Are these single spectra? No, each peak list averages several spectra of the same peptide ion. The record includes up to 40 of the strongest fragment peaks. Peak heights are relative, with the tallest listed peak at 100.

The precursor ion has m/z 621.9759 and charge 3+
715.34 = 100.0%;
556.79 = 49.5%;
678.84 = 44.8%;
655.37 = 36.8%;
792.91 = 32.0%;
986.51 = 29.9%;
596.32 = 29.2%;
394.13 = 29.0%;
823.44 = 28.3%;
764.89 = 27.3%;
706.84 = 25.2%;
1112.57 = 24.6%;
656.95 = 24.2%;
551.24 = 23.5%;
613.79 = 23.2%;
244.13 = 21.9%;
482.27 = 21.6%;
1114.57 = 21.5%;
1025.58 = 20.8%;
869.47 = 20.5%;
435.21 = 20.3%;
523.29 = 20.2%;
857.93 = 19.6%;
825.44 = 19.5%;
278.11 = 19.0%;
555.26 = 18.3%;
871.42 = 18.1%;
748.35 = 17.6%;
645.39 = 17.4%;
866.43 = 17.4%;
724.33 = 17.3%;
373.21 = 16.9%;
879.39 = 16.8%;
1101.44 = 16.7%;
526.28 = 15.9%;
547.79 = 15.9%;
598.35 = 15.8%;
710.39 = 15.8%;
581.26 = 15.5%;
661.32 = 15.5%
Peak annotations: 373.21 (y3); 598.35 (y5); 655.37 (y6); 869.47 (y8); 1025.58 (y10); 1112.57 (y11); 556.79 (y11^2+); 715.34 (y13^2+); 764.89 (y14^2+); 435.21 (b4); 547.79 (y11-H2O^2+); 613.79 (y12-NH3^2+); 706.84 (y13-NH3^2+); 244.13 (internal-SGV)
Ranking: {"GFMVWMSGVDVGPKPEK": "near certain"}
Mods: none; Monoisotopic mass: 1862.9059 Da; Cleavages seen: 8 of 16

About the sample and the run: Species: Zea mays. Frag. method: CID.